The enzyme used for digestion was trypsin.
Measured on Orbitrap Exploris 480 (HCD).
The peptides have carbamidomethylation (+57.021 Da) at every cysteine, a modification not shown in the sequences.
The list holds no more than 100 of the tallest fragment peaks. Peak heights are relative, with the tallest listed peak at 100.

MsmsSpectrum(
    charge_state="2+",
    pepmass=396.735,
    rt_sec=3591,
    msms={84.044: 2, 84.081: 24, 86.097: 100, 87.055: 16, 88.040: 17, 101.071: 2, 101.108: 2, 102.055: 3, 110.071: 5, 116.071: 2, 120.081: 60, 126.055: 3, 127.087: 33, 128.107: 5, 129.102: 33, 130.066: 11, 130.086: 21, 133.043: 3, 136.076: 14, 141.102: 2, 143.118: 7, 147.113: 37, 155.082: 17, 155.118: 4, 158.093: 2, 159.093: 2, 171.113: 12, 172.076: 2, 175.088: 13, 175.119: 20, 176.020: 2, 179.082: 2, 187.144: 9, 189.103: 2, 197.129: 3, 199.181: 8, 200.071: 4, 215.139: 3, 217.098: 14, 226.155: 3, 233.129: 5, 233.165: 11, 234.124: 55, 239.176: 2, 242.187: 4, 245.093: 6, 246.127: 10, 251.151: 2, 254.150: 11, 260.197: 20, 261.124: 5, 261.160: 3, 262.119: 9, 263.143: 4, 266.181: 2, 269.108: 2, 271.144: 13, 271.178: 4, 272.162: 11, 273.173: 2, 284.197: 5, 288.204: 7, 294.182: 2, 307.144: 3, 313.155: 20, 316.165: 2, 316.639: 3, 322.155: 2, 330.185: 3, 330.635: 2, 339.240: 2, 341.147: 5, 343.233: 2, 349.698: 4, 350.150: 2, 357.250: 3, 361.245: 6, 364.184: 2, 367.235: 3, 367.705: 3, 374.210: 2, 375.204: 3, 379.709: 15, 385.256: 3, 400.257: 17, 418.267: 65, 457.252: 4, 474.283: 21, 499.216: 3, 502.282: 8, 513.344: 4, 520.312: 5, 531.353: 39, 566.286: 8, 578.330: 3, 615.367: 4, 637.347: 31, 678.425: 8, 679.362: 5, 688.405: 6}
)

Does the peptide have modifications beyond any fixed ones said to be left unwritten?
No, nothing to report.

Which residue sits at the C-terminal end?
It is lysine (K).

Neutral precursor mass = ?
It comes to 791.455 Da, via (m/z − 1.00728) × 2.

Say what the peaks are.
imm. K-NH3 at 84.081, imm. L/I at 86.097, a1 at 87.055, imm. K at 101.108, imm. F at 120.081, y1-H2O at 129.102, y1-NH3 at 130.086, internal-IG-CO at 143.118, y1 at 147.113, internal-IG at 171.113, internal-TL-CO at 187.144, internal-TL-H2O at 197.129, internal-TL at 215.139, internal-FI-CO at 233.165, a2 at 234.124, y2-H2O at 242.187, b2-NH3 at 245.093, internal-IGT-H2O at 254.150, y2 at 260.197, internal-FI at 261.160, b2 at 262.119, y5(2+) at 266.181, internal-IGT at 272.162, y3-H2O at 343.233, y3 at 361.245, b3 at 375.204, y4-H2O at 400.257, y4 at 418.267, y5-H2O at 513.344, y5 at 531.353, y6 at 678.425

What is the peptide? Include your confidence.
1. NFIGTLK: very high, 99%

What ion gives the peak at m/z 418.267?
Peak at m/z 418.267, assigned y4: the last 4 residues (GTLK), charge 1+.

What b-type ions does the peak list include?
b2 and b3.